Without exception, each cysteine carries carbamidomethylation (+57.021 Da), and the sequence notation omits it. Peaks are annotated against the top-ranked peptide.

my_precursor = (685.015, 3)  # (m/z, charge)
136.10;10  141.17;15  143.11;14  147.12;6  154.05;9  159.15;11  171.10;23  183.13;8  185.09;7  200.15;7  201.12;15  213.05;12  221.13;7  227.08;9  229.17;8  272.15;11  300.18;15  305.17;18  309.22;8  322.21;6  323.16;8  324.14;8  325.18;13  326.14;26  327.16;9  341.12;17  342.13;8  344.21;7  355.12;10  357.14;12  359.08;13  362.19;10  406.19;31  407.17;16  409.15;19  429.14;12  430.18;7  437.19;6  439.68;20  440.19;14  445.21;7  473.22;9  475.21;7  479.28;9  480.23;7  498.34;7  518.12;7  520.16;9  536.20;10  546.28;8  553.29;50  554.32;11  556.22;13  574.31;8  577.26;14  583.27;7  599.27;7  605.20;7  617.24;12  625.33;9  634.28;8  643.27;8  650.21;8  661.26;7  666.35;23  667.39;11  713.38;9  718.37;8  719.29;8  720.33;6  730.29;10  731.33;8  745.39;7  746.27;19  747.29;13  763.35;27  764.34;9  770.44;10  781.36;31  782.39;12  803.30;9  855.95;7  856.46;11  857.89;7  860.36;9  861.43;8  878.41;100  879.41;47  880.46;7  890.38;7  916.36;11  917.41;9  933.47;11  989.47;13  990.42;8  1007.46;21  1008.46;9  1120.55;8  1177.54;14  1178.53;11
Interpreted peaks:
* 136.10 = immonium Y
* 147.12 = y1
* 159.15 = immonium W
* 200.15 = y2-H2O
* 201.12 = y2-NH3
* 272.15 = a2
* 300.18 = b2
* 305.17 = y3
* 357.14 = b3
* 406.19 = y4
* 439.68 = y8²⁺
* 520.16 = b4
* 536.20 = y5-NH3
* 553.29 = y5
* 554.32 = y5 13C
* 666.35 = y6
* 667.39 = y6 13C
* 745.39 = b6-H2O
* 746.27 = b6-NH3
* 763.35 = b6
* 781.36 = y7
* 782.39 = y7 13C
* 878.41 = y8
* 879.41 = y8 13C
* 916.36 = b8-NH3
* 933.47 = b8
* 1007.46 = y9
* 1008.46 = y9 13C
* 1120.55 = y10
* 1177.54 = y11
* 1178.53 = y11 13C
Putative IDs:
#1 IWGYENLGIEPDIFTSAK: 99%
Molecular formula: C96H141N21O29; Theoretical neutral mass: 2052.0204 Da; Matched intensity: 47%; Bonds covered: 14 of 17; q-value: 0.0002; Source protein: Acetylornithine aminotransferase (argD, Q111I1); Organism: Trichodesmium erythraeum; Neutral mass: 2052.023 Da; Residues the ladder does not order: I1-W2, E5-N6, S16-A17

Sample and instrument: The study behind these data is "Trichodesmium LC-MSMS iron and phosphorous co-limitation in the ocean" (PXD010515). The sample was sourced from Trichodesmium erythraeum IMS101. The sample: strain: IMS101. Enzyme used for proteolysis: trypsin. The spectra were recorded on Orbitrap Fusion. Fragment masses are of low resolution, good to about 0.5 m/z.